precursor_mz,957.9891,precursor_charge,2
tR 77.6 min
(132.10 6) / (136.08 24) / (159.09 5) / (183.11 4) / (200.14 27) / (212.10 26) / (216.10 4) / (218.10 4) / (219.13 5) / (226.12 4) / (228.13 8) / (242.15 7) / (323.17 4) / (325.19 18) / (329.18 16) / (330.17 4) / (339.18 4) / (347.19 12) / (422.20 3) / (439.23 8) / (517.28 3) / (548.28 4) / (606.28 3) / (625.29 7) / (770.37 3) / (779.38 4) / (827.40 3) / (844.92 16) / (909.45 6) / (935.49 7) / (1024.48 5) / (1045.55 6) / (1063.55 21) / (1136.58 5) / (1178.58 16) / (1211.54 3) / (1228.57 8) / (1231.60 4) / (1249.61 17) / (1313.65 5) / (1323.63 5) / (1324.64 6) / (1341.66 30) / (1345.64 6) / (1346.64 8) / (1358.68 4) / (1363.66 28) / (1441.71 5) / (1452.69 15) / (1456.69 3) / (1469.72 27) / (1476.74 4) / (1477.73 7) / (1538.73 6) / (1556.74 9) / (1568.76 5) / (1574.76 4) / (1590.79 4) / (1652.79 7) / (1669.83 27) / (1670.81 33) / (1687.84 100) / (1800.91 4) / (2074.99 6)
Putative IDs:
#1 VQPDSLTNNAC[Carbamidomethyl]VRTLNL	0.90
PTMs: carbamidomethylation on C11; Theoretical neutral mass: 1913.9629 Da; Precursor error: +0.4 ppm; Intensity explained: 39%; Bond coverage: 5 of 16; Taxon: Homo sapiens
Assignments: 132.10 -> y1 | 1590.79 -> y14 | 1687.84 -> y15 | 228.13 -> b2 | 325.19 -> b3 | 1556.74 -> b14 | 1669.83 -> b15 | 1670.81 -> y15-NH3 | 422.20 -> b4-H2O | 1538.73 -> b14-H2O | 770.37 -> b14-NH3(2+) | 1652.79 -> b15-NH3 | 200.14 -> a2 | 329.18 -> LTN internal

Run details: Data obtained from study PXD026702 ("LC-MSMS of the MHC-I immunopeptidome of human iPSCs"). Species: Homo sapiens. The peptides were not produced by a protease digestion step. The mass spectrometer was Q Exactive HF.